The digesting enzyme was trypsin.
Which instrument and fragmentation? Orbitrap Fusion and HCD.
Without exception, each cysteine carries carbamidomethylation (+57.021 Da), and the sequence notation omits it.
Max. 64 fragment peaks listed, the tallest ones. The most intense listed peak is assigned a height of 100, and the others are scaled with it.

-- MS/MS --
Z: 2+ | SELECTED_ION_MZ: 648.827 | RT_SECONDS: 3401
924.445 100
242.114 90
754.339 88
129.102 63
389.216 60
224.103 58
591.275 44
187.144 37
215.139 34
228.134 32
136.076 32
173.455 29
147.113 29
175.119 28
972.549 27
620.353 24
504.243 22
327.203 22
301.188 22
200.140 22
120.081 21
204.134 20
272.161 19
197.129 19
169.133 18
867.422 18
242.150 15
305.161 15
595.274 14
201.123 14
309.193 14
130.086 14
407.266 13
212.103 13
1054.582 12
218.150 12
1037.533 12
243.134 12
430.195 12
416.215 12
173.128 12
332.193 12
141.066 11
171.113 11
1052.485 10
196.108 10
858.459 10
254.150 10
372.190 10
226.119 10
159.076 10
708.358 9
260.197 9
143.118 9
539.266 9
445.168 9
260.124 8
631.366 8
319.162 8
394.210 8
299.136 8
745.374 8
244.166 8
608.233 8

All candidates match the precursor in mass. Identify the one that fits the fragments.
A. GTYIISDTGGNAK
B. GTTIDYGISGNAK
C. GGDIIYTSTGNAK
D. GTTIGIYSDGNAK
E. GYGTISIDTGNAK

Option D.

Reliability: near certain, 99%
Peak identities: 129.102: y1-H2O, 130.086: y1-NH3, 136.076: Imm-Y, 141.066: b2-H2O, 143.118: IG-CO internal, 147.113: y1, 159.076: b2, 171.113: IG internal, 187.144: TI-CO internal, 197.129: TI-H2O internal, 200.140: y2-H2O, 201.123: y2-NH3, 215.139: TI internal, 218.150: y2, 242.114: b3-H2O, 254.150: TIG-H2O internal, 260.124: b3, 272.161: TIG internal, 332.193: y3, 372.190: y4-NH3, 389.216: y4, 504.243: y5, 591.275: y6, 754.339: y7, 867.422: y8, 924.445: y9, 1037.533: y10
Another precursor seems to contribute: KNPVLTIDDGPK, charge 2, m/z 648.86; its peaks: 244.166: y2, 301.188: y3, 416.215: y4, 745.374: y7, 858.459: y8, 1054.582: y10